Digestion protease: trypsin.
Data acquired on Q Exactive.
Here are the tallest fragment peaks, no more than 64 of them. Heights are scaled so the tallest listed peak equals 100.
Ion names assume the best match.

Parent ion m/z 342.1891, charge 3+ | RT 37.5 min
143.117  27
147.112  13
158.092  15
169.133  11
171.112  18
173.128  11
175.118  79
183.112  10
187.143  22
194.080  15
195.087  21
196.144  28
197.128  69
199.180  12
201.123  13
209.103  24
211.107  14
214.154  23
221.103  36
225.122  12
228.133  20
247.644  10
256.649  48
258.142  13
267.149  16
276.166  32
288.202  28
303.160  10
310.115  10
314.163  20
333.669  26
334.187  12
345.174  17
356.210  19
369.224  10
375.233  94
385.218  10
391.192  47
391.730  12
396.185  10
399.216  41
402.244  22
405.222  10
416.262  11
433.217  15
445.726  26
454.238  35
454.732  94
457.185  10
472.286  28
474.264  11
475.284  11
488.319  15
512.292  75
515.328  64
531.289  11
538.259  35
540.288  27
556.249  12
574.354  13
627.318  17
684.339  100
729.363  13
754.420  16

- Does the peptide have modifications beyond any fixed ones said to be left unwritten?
  No modification to report.

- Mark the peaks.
  y1 at 175.118; y2 at 288.202; y3 at 375.233; y4 at 512.292; y4^2+ at 256.649; y5 at 627.318; y5^2+ at 314.163; y6 at 684.339; y7^2+ at 399.216; b2 at 228.133; y1-17 at 158.092; y4-18^2+ at 247.644; y6-18^2+ at 333.669; y8-18^2+ at 454.238; y8-17^2+ at 454.732; b2-17 at 211.107; int(IG-28) at 143.117; int(IG) at 171.112; int(SL-28) at 173.128; int(SL-18) at 183.112; int(SL) at 201.123; int(GDH) at 310.115

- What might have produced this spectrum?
  VQIGDHSLR
Assignment confidence: 0.99
Alternative assignments: n/a

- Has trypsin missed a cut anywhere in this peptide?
  No.

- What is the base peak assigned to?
  Identity of m/z 684.339: y6 - the last 6 residues (GDHSLR), charge 1+.